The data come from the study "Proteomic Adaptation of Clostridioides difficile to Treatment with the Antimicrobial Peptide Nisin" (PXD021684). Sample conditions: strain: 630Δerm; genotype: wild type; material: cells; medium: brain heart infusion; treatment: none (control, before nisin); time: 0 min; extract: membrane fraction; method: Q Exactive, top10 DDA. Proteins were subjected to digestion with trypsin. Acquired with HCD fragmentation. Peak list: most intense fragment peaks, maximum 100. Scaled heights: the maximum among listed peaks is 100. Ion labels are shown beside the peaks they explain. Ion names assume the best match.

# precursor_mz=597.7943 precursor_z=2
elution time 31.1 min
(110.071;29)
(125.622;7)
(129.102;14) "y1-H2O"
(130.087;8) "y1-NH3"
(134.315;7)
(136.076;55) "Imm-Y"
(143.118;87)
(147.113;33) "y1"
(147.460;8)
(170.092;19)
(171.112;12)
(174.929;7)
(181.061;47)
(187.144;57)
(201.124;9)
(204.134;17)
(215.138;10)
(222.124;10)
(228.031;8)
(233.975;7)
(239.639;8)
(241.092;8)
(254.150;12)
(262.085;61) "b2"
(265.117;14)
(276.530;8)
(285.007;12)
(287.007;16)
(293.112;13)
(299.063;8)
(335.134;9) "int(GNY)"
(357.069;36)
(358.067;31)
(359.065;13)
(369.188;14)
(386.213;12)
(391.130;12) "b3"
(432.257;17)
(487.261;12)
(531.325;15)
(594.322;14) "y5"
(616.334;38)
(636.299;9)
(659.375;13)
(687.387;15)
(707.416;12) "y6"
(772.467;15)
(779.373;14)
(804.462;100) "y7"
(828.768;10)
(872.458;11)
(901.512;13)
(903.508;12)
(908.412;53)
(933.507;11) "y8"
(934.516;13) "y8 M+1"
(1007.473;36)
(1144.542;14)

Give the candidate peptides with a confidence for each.
NM(+15.99)EPLGNYLK [high]
Probable co-eluting peptide: GITISTAHVEYETPNR (3+, m/z 596.64): b2 171.11, y3 386.21, y4 487.26, y6 779.37, y7 908.41, y9 1144.54